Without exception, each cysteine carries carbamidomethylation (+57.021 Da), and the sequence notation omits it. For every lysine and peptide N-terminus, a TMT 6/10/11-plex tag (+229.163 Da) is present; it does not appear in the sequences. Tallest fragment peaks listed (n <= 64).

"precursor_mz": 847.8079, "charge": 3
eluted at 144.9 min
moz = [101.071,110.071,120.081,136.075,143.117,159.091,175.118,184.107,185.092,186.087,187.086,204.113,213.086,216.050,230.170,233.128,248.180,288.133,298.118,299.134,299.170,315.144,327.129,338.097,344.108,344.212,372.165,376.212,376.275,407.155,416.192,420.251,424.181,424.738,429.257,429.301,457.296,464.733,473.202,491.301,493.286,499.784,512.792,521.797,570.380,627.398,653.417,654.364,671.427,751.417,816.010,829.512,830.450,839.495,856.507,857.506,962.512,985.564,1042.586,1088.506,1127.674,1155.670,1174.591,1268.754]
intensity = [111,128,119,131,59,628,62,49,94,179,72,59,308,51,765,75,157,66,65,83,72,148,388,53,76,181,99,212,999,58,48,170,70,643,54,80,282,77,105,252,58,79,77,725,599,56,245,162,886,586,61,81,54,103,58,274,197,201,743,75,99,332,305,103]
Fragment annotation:
| m/z | ion |
|---|---|
| 101.071 | Imm-Q |
| 136.075 | Imm-Y |
| 159.091 | Imm-W |
| 185.092 | internal-PD-CO |
| 186.087 | internal-QG |
| 213.086 | internal-PD |
| 230.170 | cleaved tag |
| 288.133 | internal-TW |
| 299.170 | internal-QGL |
| 315.144 | internal-WQ |
| 327.129 | internal-PDN |
| 344.212 | b1 |
| 372.165 | internal-WQG |
| 376.212 | y4 2+ |
| 376.275 | y1 |
| 416.192 | internal-TWQ |
| 424.181 | internal-PDNP |
| 424.738 | y5 2+ |
| 429.301 | a2 |
| 457.296 | b2 |
| 473.202 | internal-PPYD |
| 491.301 | y2 |
| 570.380 | b3 |
| 653.417 | b4-H2O |
| 654.364 | y3 |
| 671.427 | b4 |
| 751.417 | y4 |
| 829.512 | a5 |
| 839.495 | b5-H2O |
| 857.506 | b5 |
| 962.512 | y6 |
| 985.564 | b6 |
| 1042.586 | b7 |
| 1127.674 | a8 |
| 1155.670 | b8 |
| 1174.591 | y8 |
| 1268.754 | b9 |
Sequence: NLLTWQGLIVPDNPPYDK (0.99)
Monoisotopic mass: 2540.4045 Da | Backbone bonds with an ion: 16 of 17 | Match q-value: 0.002 | Source protein: Ubiquitin-conjugating enzyme E2 L3 (Ube2l3, P68037) | Protein positions: 31-48 | Measured neutral mass: 2540.402 Da

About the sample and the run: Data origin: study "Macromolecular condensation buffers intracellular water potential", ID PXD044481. The biological source of the sample is Mus musculus. Protein digestion was performed with trypsin. Instrument: Q Exactive, HCD.